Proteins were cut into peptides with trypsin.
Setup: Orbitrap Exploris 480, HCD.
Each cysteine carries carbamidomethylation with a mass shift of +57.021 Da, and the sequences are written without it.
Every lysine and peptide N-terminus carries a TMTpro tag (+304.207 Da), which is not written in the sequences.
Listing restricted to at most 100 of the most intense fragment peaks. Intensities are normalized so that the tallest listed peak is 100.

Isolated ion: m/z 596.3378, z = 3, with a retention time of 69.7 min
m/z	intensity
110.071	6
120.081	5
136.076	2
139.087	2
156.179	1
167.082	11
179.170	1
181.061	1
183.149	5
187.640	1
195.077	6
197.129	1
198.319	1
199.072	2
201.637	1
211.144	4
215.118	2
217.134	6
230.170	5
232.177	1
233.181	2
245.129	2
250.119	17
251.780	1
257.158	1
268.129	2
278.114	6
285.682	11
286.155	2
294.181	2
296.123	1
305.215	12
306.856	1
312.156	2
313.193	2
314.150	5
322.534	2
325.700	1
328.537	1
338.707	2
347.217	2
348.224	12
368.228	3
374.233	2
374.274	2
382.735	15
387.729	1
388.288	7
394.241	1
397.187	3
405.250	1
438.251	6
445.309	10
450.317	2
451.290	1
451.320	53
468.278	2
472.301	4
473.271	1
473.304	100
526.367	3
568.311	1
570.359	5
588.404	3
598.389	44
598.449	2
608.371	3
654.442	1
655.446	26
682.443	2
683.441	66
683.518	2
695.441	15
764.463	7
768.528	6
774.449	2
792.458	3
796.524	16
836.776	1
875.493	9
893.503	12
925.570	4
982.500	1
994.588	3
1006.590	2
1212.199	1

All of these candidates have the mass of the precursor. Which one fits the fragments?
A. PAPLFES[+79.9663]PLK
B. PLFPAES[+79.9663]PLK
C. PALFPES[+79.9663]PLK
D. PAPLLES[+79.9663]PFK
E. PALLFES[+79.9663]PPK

Candidate D.

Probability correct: 0.99
Ions assigned: 120.081 imm(F) | 183.149 internal-PL-CO | 211.144 internal-PL | 217.134 internal-PF-CO | 245.129 internal-PF | 305.215 whole tag | 348.224 y_3++ | 374.274 a_1 | 382.735 y_4-H3PO4++ | 445.309 a_2 | 451.320 y_1 | 473.304 b_2 | 570.359 b_3 | 598.389 y_2 | 655.446 a_4 | 683.441 b_4 | 695.441 y_3 | 764.463 y_4-H3PO4 | 768.528 a_5 | 796.524 b_5 | 893.503 y_5-H3PO4 | 925.570 b_6 | 994.588 b_7-H3PO4 | 1006.590 y_6-H3PO4